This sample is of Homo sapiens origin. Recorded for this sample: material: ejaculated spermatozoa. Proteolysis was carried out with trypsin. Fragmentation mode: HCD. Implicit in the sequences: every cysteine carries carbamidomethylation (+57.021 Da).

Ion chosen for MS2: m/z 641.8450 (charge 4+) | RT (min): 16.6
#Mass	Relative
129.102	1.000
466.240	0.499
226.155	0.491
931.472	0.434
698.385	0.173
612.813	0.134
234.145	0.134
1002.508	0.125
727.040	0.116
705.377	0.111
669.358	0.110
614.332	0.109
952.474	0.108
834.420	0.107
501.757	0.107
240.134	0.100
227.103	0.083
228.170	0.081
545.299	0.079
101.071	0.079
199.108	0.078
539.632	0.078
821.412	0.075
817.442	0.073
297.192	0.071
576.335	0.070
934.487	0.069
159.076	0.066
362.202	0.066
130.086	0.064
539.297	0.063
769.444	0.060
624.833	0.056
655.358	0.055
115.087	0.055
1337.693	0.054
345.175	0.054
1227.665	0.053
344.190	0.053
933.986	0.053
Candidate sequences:
1. ASVKPSQPKEGDIPKAPEETIQSK (prob. 99%)
Mods: none; Elemental formula: C111H186N30O39; Intensity explained: 91%; Bond coverage: 13 of 23; Taxon: Homo sapiens; Observed mass: 2563.351 Da; Residues the ladder does not order: A1-S2, V3-K4, P5-Q7, P8-K9, E10-D12, P14-K15, T20-I21, S23-K24
Labelled peaks: y1-H2O = 129.102, y8 2+ = 466.240, internal-KP = 226.155, y8 = 931.472, b7 = 698.385, b12 2+ = 612.813, y2 = 234.145, y9 = 1002.508, y20 3+ = 727.040, y6 = 705.377, b13 2+ = 669.358, y11 2+ = 614.332, y7 = 834.420, y9 2+ = 501.757, b3-H2O = 240.134, internal-PE = 227.103, internal-VK = 228.170, b16 3+ = 545.299, immonium Q = 101.071, internal-PE-CO = 199.108, y15 2+ = 821.412, b16 2+ = 817.442, internal-PKA = 297.192, y5 = 576.335, y17 2+ isotope = 934.487, b2 = 159.076, y3 = 362.202, y1-NH3 = 130.086, b13 = 1337.693, y3-NH3 = 345.175, y11 = 1227.665, y3-H2O = 344.190, y17 2+ = 933.986